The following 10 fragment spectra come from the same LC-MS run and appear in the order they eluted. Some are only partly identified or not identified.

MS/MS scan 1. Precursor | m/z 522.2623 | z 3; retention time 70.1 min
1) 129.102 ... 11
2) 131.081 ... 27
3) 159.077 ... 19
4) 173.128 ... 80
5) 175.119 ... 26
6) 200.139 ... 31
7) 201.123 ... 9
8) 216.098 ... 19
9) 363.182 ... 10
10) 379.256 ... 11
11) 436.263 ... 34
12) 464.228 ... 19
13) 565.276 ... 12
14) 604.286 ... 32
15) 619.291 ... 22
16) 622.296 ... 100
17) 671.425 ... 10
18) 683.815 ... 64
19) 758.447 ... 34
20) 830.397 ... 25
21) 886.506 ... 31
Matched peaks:
  131.081 internal-GT-CO
  159.077 internal-GT
  175.119 y1
  200.139 a2
  363.182 y3
  464.228 y4
  565.276 y5
  604.286 y6-H2O
  622.296 y6
  830.397 b8
Top candidate: NLNKSSDALGTTMGR
Assignment confidence: strong, 90%
Modifications: none | Cleavages seen: 6 of 14 | Protein match: Flagellin (fliC, Q88ES5)

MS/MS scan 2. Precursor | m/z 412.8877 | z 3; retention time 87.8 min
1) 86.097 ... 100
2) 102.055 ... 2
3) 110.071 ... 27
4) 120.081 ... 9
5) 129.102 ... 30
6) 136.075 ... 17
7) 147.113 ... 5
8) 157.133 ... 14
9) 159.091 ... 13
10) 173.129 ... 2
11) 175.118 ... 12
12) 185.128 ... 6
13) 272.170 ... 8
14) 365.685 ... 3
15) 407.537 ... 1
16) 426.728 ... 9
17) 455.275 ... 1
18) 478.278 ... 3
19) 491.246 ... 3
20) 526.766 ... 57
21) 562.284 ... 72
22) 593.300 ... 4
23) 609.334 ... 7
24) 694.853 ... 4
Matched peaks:
  86.097 Imm-L/I
  102.055 Imm-E
  120.081 Imm-F
  136.075 Imm-Y
  157.133 a2
  175.118 y1
  185.128 b2
  272.170 y2
  426.728 y6^2
  491.246 y7^2
  526.766 y8^2
  562.284 y9^2
Top candidate: IAAENFYRPR
Assignment confidence: very strong, 99%
Modifications: none | Cleavages seen: 6 of 9 | Protein match: Sulfate ABC transporter (sbp-II, Q88CK9)

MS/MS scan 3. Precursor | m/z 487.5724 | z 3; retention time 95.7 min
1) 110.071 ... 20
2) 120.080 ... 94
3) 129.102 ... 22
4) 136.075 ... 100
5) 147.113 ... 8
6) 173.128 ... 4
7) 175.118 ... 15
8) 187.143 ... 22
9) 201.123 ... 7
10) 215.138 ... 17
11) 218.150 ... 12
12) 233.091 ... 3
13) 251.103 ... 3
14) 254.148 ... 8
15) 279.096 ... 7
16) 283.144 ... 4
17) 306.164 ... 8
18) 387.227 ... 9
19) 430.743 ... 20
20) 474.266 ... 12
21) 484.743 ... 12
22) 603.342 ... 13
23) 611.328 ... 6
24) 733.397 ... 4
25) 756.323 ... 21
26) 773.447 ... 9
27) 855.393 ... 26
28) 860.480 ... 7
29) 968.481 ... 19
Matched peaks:
  110.071 Imm-H
  136.075 Imm-Y
  175.118 y1
  187.143 internal-TI-CO
  215.138 internal-TI
  251.103 a2
  279.096 b2
  484.743 y8^2
  756.323 y6
  855.393 y7
  968.481 y8
Top candidate: YDTIIVDEAHER
Assignment confidence: strong, 90%
Modifications: none | Cleavages seen: 5 of 11 | Protein match: RNA helicase (hrpA, Q88EC0)

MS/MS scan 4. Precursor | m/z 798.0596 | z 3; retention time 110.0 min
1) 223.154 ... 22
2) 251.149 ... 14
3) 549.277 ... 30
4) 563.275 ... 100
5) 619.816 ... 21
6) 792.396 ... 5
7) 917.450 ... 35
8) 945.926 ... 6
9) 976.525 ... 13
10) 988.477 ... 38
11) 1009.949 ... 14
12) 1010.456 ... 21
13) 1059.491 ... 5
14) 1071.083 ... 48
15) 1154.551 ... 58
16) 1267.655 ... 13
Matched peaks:
  223.154 internal-HI-CO
  251.149 internal-HI
  563.275 b10^2
  619.816 b11^2
  792.396 parent-NH3^3
  917.450 b8
  945.926 b16^2
  988.477 b9
  1009.949 b17^2
  1010.456 b17^2 M+1
  1059.491 b18^2
  1154.551 y9
  1267.655 y10
Top candidate: VRGFVQDDAHIFC[Carbamidomethyl]TEDQVKK
Assignment confidence: strong, 90%
Modifications: carbamidomethylation on C13 | Cleavages seen: 7 of 19 | Protein match: Threonine--tRNA ligase (thrS, Q88K27)

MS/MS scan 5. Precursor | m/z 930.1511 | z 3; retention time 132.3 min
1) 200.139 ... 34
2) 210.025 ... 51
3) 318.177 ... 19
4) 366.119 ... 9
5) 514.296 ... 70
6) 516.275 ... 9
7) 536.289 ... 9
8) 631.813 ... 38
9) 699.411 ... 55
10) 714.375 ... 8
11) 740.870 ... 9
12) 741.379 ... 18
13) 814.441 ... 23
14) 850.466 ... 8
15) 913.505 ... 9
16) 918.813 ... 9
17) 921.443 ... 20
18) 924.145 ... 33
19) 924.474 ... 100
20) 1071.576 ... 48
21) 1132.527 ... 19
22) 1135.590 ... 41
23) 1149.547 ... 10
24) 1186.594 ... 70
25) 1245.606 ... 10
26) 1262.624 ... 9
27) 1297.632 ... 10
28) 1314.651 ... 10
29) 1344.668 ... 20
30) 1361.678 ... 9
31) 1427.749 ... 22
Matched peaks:
  200.139 a2
  318.177 y3
  514.296 y5
  536.289 y11^2
  631.813 b11^2
  699.411 y7
  714.375 y14^2
  814.441 y8
  913.505 y9
  924.145 parent-H2O^3
  924.474 parent-NH3^3
  1071.576 y11
  1132.527 b10-NH3
  1149.547 b10
  1186.594 y12
  1245.606 b11-NH3
  1262.624 b11
  1297.632 y13-NH3
  1314.651 y13
  1344.668 b12-NH3
  1361.678 b12
  1427.749 y14
Top candidate: QVETDGKEYVIVLQDGTVDGKPVKGN
Assignment confidence: strong, 90%
Modifications: none | Cleavages seen: 11 of 25 | Protein match: Dehydrogenase (PP_1663, Q88MB1)

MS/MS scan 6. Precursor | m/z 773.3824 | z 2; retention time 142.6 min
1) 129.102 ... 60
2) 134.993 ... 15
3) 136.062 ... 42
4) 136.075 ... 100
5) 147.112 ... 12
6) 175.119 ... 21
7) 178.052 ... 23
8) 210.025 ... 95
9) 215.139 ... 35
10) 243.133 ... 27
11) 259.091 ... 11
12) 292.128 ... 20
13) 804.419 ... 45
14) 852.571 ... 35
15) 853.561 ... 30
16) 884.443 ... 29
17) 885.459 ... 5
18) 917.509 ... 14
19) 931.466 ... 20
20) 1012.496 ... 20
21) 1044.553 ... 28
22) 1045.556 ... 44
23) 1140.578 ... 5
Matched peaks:
  129.102 y1-H2O
  136.075 Imm-Y
  147.112 y1
  215.139 a2
  243.133 b2
  884.443 y7
  1012.496 y8
  1140.578 y9
Top candidate: ELYQQYNAEFIK
Assignment confidence: strong, 90%
Modifications: none | Cleavages seen: 5 of 11 | Protein match: Sulfate ABC transporter (sbp-II, Q88CK9)

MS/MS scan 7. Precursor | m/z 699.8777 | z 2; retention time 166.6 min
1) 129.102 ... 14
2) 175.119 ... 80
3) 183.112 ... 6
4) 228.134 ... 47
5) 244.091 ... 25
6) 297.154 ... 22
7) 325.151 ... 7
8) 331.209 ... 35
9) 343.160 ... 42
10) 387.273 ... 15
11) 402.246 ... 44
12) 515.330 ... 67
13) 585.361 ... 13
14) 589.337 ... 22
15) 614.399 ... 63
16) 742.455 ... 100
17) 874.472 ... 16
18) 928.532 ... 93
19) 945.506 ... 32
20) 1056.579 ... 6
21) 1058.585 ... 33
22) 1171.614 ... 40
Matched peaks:
  175.119 y1
  228.134 b2
  325.151 b3-H2O
  331.209 y3
  343.160 b3
  402.246 y4
  515.330 y5
  614.399 y6
  742.455 y7
  928.532 y8
  1056.579 y9
  1171.614 y10
Top candidate: LNDQWQVLAGVR
Assignment confidence: very strong, 99%
Modifications: none | Cleavages seen: 9 of 11 | Protein match: Outer membrane ferric siderophore receptor (PP_0267, Q88R67)
Another precursor seems to contribute: EGGVLADVAPTMLK/2 at m/z 700.88, with b3 244.091, y5 589.337, y8 874.472, y9 945.506, y10 1058.585

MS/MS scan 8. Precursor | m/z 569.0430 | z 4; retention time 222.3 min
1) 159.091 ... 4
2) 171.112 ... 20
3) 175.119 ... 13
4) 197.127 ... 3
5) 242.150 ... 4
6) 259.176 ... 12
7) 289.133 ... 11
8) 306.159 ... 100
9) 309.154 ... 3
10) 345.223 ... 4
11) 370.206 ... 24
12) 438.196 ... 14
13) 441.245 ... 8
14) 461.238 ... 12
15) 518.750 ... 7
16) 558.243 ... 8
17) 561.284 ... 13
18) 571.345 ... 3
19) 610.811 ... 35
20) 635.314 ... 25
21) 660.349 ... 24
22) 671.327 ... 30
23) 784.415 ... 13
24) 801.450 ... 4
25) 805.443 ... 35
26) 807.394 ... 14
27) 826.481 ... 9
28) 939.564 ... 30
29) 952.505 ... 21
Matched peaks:
  171.112 b2
  175.119 y1
  242.150 b3
  289.133 y2-NH3
  306.159 y2
  309.154 internal-PPN
  370.206 b4
  438.196 internal-PPNE
  461.238 y7^2
  518.750 y8^2
  558.243 y4
  610.811 y10^2
  635.314 y16^3
  660.349 y11^2
  671.327 y5
  784.415 y6
  807.394 b8
Top candidate: LGAQPPNEFVALDHLLHDMR
Assignment confidence: very strong, 99%
Modifications: none | Cleavages seen: 13 of 19 | Protein match: Xaa-Pro aminopeptidase (pepP, Q88CI1)

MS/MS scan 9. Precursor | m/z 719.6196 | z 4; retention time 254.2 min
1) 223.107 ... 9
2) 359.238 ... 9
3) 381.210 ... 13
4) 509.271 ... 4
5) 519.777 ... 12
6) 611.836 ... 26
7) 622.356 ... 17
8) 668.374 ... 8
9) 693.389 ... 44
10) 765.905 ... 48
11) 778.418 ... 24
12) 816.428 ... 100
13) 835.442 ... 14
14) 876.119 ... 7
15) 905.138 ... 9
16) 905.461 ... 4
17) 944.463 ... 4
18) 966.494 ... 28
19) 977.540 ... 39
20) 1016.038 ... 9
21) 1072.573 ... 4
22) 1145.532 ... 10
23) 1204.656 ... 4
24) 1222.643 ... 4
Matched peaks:
  223.107 a2
  359.238 y3
  765.905 y14^2
  816.428 y15^2
  944.463 b8
  966.494 y18^2
  1016.038 y19^2
  1072.573 y20^2
  1145.532 b10
Top candidate: YSNVMHIVSNVTGQLREGLTAMDALR
Assignment confidence: strong, 90%
Modifications: none | Cleavages seen: 7 of 25 | Protein match: Anthranilate synthase component 1 (trpE, Q88QS1)

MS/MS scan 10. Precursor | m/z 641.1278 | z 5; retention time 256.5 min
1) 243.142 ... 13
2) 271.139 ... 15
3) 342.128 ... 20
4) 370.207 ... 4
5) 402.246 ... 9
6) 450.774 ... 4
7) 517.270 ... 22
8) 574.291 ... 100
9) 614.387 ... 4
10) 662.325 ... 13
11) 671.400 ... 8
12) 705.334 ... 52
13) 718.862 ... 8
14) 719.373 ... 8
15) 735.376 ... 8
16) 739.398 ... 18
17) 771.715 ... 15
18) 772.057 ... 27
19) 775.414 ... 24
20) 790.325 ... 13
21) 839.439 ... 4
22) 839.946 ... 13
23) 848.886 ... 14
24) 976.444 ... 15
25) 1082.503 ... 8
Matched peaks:
  243.142 a4
  271.139 b4
  342.128 internal-PED
  370.207 b5
  402.246 y3
  517.270 y4
  574.291 y5
  705.334 y6
  976.444 y9
Top candidate: GGGVVLEPIMKVEVVTPEDYLGDVMGDLNR
Assignment confidence: weak, 60%

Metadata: The sample is from Pseudomonas putida KT2440. Experimental condition: strain: PaW85 (KT2440 isogenic); material: whole cells; genotype: truA deletion; medium: M9 glucose + casamino acids; time: mid-log phase. The protein sample was treated with trypsin for digestion. Tandem mass spectra were obtained on LTQ Orbitrap XL.